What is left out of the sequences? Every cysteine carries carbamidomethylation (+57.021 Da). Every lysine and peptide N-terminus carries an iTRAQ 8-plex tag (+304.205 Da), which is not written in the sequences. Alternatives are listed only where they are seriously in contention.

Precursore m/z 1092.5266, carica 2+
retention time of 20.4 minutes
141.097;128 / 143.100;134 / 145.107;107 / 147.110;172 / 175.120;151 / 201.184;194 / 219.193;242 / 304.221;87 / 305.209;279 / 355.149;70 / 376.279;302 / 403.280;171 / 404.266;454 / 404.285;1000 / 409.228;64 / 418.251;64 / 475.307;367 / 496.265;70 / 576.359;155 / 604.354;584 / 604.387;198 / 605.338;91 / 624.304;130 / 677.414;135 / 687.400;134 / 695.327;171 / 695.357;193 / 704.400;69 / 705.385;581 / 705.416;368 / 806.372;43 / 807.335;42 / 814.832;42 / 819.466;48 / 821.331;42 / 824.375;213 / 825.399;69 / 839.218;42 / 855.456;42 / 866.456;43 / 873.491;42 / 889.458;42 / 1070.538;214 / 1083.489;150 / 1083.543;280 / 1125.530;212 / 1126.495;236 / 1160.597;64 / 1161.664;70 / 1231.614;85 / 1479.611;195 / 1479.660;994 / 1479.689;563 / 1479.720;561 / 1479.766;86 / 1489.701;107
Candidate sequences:
- VAETPQETAEEAQSYAR - high, 99%
Modified residues: only the fixed ones; Backbone bonds with an ion: 9 of 16; Protein: ABC transporter E family member (Ahy_Scaffold1g107279, A0A444WV33); Position in protein: 333-349; Taxon: Arachis hypogaea; Precursor neutral mass: 2183.039 Da
Assignments:
175.120	y1
624.304	y5
695.357	y6
824.375	y7
1125.530	y10
1479.660	y13
404.285	b1
604.354	b3
705.416	b4
1160.597	b8
806.372	y7-H2O
687.400	b4-H2O
376.279	a1
576.359	a3
677.414	a4
1083.543	parent-H2O^2+

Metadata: In terms of species, the sample is from Arachis hypogaea. Sample details: run type: fraction series; material: shell; extract: high-pH reversed-phase peptide fraction; itraq channels: mixed treatment conditions. Proteolysis: trypsin. MS/MS acquired on TripleTOF 5600.